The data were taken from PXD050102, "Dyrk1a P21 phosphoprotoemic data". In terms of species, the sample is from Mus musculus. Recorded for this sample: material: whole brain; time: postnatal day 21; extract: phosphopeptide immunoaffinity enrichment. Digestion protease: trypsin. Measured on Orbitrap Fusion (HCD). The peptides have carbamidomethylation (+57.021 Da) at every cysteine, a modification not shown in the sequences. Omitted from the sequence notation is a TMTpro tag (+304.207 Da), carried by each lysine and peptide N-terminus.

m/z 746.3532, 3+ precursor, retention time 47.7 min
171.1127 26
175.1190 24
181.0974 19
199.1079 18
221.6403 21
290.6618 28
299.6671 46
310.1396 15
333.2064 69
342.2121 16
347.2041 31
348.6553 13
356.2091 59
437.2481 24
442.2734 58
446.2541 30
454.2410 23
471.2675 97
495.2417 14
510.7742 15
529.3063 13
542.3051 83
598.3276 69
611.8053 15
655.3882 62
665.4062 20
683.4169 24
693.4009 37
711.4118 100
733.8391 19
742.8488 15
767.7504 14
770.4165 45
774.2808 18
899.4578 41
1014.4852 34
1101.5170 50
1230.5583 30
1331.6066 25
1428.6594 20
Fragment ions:
y1 175.1190
y4 471.2675
y5 542.3051
y6 655.3882
y7 770.4165
y8 899.4578
y9 1014.4852
y10 1101.5170
y11 1230.5583
y12 1331.6066
y13 1428.6594
b1 442.2734
b1^2 221.6403
b2 529.3063
b3^2 348.6553
y4-17 454.2410
b3-98 598.3276
b3-98^2 299.6671
b4-98 711.4118
b4-98^2 356.2091
b6-18^2 495.2417
b11-98^2 742.8488
int. PT-28 171.1127
int. PT-18 181.0974
int. PT 199.1079
Candidate sequences:
  HSS[+79.9663]LPTESDEDIAPAQR (prob. 0.95)
Modifications: phosphorylation on S3
Chemical formula: C84[13C]7H147N24[15N]2O37P
Monoisotopic mass: 2236.0334 Da
Error: +2.0 ppm
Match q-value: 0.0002
From protein: AP-3 complex subunit delta-1 (Ap3d1, O54774)
Measured neutral mass: 2236.038 Da
Stretches of unproven order: P14-Q16